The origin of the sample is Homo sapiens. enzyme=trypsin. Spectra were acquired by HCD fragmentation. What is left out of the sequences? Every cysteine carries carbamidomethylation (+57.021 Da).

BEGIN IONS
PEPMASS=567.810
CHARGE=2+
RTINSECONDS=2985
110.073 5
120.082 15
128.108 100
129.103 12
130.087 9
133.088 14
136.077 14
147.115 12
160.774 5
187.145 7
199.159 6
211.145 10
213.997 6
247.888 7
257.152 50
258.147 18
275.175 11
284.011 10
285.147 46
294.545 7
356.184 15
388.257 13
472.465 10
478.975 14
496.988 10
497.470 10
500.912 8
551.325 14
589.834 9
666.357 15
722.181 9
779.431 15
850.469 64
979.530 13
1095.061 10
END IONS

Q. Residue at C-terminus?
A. Lysine, K.

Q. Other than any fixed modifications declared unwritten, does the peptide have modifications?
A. Reportable modification: yes; acetylation on the N-terminus.

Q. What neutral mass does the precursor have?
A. From (m/z − 1.00728) × 2 we get 1133.605 Da.

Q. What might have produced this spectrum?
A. [+42.0106]-LEALDYLQK
Estimated probability: 99%
Not ruled out: none found

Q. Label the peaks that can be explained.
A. 147.115 = y1+, 275.175 = y2+, 388.257 = y3+, 551.325 = y4+, 666.357 = y5+, 779.431 = y6+, 850.469 = y7+, 979.530 = y8+, 285.147 = b2+, 356.184 = b3+, 129.103 = y1-H2O+, 130.087 = y1-NH3+, 258.147 = y2-NH3+, 128.108 = a1+, 257.152 = a2+, 136.077 = immonium Y

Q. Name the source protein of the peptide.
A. PHD finger protein 20-like protein 1 (PHF20L1, A8MW92), residues 19 to 27.

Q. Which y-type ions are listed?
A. y1, y2, y3, y4, y5, y6, y7 and y8.

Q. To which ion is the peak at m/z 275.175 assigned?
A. The ion y2+ gives the peak at m/z 275.175; it corresponds to the last 2 residues (QK), charge 1+.